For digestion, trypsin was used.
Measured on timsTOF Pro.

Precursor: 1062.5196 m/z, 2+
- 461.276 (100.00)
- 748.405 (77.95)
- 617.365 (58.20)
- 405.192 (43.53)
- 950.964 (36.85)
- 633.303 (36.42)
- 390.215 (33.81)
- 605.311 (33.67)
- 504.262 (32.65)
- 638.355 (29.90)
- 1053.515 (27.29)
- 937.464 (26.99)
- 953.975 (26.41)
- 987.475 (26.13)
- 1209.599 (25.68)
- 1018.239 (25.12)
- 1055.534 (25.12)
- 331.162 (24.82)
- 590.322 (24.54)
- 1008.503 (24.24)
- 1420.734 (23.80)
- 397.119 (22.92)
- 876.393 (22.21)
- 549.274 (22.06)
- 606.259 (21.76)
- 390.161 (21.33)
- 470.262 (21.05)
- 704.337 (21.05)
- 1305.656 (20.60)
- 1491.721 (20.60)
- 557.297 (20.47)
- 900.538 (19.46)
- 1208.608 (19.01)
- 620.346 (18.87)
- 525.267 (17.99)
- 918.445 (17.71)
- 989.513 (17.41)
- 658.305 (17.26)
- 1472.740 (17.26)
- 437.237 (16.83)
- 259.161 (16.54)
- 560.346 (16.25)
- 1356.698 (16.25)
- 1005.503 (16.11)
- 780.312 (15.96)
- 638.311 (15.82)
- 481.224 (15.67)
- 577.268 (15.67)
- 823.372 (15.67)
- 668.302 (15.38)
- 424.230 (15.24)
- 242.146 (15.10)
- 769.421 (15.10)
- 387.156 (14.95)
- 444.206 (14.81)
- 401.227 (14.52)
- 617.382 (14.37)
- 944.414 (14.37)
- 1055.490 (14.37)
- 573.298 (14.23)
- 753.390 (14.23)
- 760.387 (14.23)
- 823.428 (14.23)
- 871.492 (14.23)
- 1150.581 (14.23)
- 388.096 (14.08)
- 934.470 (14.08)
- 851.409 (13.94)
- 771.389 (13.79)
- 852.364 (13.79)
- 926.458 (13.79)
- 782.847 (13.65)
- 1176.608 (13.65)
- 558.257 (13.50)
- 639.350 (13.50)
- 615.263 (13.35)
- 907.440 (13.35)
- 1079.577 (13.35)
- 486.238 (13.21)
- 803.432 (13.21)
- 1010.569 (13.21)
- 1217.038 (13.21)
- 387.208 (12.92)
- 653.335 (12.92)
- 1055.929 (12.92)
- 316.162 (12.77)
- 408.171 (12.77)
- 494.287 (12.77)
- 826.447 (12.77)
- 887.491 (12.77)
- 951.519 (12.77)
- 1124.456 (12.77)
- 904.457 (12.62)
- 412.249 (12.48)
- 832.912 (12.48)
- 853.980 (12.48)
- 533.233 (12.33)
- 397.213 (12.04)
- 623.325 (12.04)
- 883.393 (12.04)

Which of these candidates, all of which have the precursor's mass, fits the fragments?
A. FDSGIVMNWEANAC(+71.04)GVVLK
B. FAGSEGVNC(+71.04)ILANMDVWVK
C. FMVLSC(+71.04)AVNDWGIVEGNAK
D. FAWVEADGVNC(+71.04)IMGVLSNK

Candidate D: FAWVEADGVNC(+71.04)IMGVLSNK.

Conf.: very strong
Peak assignments:
| m/z | ion |
|---|---|
| 461.276 | y4 |
| 560.346 | y5 |
| 617.365 | y6 |
| 748.405 | y7 |
| 1305.656 | y12 |
| 653.335 | y12(2+) |
| 1491.721 | y14 |
| 405.192 | b3 |
| 504.262 | b4 |
| 633.303 | b5 |
| 704.337 | b6 |
| 876.393 | b8 |
| 331.162 | y3-NH3 |
| 851.409 | y16-H2O(2+) |
| 605.311 | a5 |
| 1053.515 | parent-H2O(2+) |
| 486.238 | internal AWVE |